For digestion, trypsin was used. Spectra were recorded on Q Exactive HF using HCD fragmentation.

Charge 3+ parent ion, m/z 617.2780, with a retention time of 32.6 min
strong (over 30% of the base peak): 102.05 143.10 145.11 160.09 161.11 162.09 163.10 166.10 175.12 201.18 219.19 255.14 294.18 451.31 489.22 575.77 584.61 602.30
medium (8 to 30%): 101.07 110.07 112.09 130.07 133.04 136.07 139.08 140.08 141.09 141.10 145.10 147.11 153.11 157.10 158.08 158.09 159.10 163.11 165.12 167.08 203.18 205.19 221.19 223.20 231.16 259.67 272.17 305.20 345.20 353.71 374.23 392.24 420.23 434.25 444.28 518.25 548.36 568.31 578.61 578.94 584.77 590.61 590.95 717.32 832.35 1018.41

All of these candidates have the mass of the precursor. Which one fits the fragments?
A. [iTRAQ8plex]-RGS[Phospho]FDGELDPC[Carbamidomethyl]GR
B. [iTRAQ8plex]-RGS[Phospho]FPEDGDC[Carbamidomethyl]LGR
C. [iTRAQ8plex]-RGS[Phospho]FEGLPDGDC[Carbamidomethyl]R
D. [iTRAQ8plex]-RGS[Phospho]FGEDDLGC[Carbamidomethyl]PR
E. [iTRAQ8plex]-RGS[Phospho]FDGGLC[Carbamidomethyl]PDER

[iTRAQ8plex]-RGS[Phospho]FGEDDLGC[Carbamidomethyl]PR, labeled D. For the b and y ions, the match counts are 3 for A, 2 for B, 3 for C, 6 for D and 2 for E.

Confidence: 99%
Ions assigned:
y1	175.12
y2	272.17
y4	489.22
y5	602.30
y6	717.32
y7	832.35
y9	1018.41
b1^2	231.16
b2^2	259.67
y1-NH3	158.09
y2-NH3	255.14
b3-H3PO4^2	294.18
b7-H3PO4^2	518.25
b8-H3PO4^2	575.77
parent-H3PO4^3	584.61
immonium E	102.05
immonium R-NH3	112.09
immonium C(cam)	133.04